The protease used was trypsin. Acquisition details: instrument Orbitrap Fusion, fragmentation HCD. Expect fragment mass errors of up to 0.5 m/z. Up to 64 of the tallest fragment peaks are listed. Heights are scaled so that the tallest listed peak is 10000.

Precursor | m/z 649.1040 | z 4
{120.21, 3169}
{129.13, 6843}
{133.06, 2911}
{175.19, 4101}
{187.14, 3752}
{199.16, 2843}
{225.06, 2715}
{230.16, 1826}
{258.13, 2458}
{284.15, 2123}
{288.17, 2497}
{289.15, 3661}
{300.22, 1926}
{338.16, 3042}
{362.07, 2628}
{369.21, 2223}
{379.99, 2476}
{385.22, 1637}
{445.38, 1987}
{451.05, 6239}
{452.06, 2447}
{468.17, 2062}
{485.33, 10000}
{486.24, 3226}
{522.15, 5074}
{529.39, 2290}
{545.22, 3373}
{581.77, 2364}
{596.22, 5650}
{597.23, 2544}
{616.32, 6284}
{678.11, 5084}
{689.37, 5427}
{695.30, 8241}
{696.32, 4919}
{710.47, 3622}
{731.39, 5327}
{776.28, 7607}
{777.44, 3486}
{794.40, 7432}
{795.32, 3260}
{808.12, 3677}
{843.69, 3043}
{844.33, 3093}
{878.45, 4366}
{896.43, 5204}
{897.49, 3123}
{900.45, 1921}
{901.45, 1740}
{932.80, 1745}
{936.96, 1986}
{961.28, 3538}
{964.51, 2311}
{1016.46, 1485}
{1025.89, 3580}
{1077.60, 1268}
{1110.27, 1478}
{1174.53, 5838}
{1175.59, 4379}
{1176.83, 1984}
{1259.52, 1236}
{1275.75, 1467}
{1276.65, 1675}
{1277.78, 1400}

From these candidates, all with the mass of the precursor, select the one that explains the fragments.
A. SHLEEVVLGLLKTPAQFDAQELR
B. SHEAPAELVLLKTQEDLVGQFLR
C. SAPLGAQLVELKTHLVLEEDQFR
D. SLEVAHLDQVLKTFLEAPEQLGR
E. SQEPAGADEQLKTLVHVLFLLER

A, sequence SHLEEVVLGLLKTPAQFDAQELR.

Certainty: secure, 99%
Explained peaks:
imm(F)	120.21
y1	175.19
b2	225.06
y2	288.17
b3	338.16
y4	545.22
b5	596.22
b5 13C	597.23
y5	616.32
b6	695.30
b6 13C	696.32
b13++	710.47
y6	731.39
b7 or b15++	794.40
y15++	844.33
y7	878.45
y16++	900.45
b9	964.51
b10 or y9	1077.60
y10	1174.53
y10 13C	1175.59
y11	1275.75